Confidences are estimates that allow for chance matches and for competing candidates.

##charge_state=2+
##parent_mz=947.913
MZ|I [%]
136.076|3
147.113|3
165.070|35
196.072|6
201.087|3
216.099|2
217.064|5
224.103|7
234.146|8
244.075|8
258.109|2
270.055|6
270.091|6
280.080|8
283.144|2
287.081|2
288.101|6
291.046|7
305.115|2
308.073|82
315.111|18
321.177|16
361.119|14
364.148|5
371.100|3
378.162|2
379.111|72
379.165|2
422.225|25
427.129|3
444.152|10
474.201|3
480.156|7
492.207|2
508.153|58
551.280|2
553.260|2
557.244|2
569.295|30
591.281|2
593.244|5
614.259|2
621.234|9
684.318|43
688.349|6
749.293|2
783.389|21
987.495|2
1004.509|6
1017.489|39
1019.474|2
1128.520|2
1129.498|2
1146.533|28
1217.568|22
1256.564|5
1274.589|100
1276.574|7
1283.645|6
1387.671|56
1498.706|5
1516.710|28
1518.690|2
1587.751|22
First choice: M[+15.9949]C[+57.0215]AELGAEAYVDFTSSK (confident, 99%)
Mods: oxidation on M1 and carbamidomethylation on C2
Monoisotopic mass: 1893.8125 Da
Cleavages seen: 14 of 16
From protein: alcohol dehydrogenase (BJF96_g4110, A0A2J8CIU0)
Location: 212-228
Organism: Verticillium dahliae
Neutral mass: 1893.811 Da
Order not shown by the fragments: M1-C2, A9-Y10
Assignments: 136.076 -> imm. Y, 147.113 -> y1, 201.087 -> internal AE, 234.146 -> y2, 244.075 -> b2-CH4SO, 258.109 -> internal GAE, 280.080 -> a2, 308.073 -> b2, 315.111 -> b3-CH4SO, 321.177 -> y3, 361.119 -> internal C[+57.0215]AE, 364.148 -> internal EAY, 379.111 -> b3, 422.225 -> y4, 444.152 -> b4-CH4SO, 474.201 -> internal C[+57.0215]AEL, 480.156 -> a4, 508.153 -> b4, 551.280 -> y5-H2O, 569.295 -> y5, 593.244 -> a5, 614.259 -> b6-CH4SO, 621.234 -> b5, 684.318 -> y6, 749.293 -> b7, 783.389 -> y7, 1017.489 -> y9, 1128.520 -> y10-H2O, 1129.498 -> y10-NH3, 1146.533 -> y10, 1217.568 -> y11, 1274.589 -> y12, 1387.671 -> y13, 1498.706 -> y14-H2O, 1516.710 -> y14, 1587.751 -> y15

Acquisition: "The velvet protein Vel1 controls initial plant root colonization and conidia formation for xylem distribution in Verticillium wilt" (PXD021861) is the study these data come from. The specimen is from Verticillium dahliae JR2. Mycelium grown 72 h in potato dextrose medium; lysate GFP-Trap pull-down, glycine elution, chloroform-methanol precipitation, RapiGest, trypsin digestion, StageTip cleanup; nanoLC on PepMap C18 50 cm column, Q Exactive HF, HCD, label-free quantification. Sample conditions: strain: JR2; material: mycelium; medium: potato dextrose medium; time: 72 h growth; extract: GFP-Trap affinity pull-down. Digestion of the proteins employed trypsin. Instrument of acquisition: Q Exactive HF. Fragment m/z values are singly charged equivalents where a charge could be assigned, and as recorded otherwise.